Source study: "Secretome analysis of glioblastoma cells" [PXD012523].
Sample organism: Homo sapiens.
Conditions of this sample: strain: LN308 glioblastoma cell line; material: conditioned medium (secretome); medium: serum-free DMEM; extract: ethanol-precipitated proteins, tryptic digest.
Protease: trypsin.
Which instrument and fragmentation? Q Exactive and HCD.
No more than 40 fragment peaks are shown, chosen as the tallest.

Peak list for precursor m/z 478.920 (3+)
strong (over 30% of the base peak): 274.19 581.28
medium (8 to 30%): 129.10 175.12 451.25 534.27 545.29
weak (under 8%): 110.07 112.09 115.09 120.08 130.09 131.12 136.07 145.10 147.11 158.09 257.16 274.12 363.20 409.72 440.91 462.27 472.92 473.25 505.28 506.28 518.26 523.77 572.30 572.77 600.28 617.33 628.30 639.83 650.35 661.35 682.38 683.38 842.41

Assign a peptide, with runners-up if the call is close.
1. RTFEQRVEDVR: 99%

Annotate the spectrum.
175.12 = y1, 274.19 = y2, 518.26 = y4, 617.33 = y5, 451.25 = y7^2, 639.83 = y10^2, 534.27 = b4, 409.72 = b6^2, 523.77 = b8^2, 581.28 = b9^2, 158.09 = y1-NH3, 257.16 = y2-NH3, 572.77 = b9-NH3^2, 506.28 = a4, 472.92 = parent-H2O^3, 473.25 = parent-NH3^3, 112.09 = immonium R-NH3, 120.08 = immonium F

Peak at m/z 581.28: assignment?
m/z 581.28, ion b9^2, the first 9 residues (RTFEQRVED), charge 2+.

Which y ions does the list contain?
y1, y2, y4, y5, y7 and y10.